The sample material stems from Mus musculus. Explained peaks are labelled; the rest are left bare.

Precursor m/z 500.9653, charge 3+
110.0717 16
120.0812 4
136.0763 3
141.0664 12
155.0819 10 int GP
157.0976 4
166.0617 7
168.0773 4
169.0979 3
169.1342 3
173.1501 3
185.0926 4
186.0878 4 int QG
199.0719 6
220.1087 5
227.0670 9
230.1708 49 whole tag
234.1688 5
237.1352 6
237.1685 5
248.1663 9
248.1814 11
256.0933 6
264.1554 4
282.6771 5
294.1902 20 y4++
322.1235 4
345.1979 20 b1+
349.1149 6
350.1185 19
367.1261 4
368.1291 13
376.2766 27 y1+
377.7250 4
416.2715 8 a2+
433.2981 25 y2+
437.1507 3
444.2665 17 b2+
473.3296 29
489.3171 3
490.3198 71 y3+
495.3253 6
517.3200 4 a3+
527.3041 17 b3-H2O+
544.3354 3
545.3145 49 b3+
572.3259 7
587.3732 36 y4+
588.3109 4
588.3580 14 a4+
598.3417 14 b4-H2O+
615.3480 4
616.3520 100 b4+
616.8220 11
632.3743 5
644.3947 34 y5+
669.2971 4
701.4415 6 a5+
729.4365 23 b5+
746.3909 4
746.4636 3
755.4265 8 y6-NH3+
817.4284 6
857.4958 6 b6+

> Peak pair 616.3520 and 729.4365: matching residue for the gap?
Here the gap is 113.0845, a match for leucine or isoleucine (L/I) with its residue mass of 113.0841.

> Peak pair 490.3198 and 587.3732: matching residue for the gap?
The spacing comes out at 97.0534. That corresponds to proline (P), residue mass 97.0528.

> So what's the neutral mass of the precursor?
A neutral mass of 1499.874 Da follows from (m/z − 1.00728) × 3.

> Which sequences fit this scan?
(+229.16)-N(+0.98)VTAIQGPGGK(+229.16) - confident, 99%

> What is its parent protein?
Isocitrate dehydrogenase [NAD] subunit alpha, mitochondrial (Idh3a, Q9D6R2), residues 67 to 77.

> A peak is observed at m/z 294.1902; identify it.
The ion at m/z 294.1902 is y4++, corresponding to the last 4 residues (PGGK), charge 2+.

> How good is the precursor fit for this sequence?
Since the calculated m/z is 500.9644, the error works out to +1.8 ppm.

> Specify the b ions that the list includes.
b1, b2, b3, b4, b5 and b6.